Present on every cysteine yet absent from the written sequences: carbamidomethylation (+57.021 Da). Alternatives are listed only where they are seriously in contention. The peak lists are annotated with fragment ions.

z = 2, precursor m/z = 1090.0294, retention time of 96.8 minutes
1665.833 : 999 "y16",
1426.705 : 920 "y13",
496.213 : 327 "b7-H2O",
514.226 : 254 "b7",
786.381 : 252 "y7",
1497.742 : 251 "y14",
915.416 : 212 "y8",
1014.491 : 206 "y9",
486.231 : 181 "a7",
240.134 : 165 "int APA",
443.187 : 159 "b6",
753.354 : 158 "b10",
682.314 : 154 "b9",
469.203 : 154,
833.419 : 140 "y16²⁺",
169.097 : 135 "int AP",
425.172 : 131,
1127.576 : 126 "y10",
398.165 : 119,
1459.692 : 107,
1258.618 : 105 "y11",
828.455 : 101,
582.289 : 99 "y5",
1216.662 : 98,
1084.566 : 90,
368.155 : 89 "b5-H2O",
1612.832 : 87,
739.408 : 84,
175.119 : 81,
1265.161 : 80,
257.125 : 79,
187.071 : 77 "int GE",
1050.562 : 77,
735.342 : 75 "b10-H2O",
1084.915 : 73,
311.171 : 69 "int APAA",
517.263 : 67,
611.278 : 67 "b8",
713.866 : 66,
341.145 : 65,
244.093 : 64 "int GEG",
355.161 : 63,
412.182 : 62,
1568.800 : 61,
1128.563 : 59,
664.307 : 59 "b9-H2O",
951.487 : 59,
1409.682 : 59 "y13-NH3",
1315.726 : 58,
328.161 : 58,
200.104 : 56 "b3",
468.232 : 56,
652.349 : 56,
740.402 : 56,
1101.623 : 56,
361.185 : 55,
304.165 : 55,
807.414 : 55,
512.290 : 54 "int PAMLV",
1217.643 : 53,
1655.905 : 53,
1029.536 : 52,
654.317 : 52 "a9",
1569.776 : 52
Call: AAGEGGAPAAPAMLVEGFNFSSK, probability 99%
PTMs: none | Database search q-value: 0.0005

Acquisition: Sample source (organism): Methylocystis hydrogenophila. Recorded for this sample: strain: SC2; material: cells. Proteins were cut into peptides with trypsin. The instrument used was Q Exactive.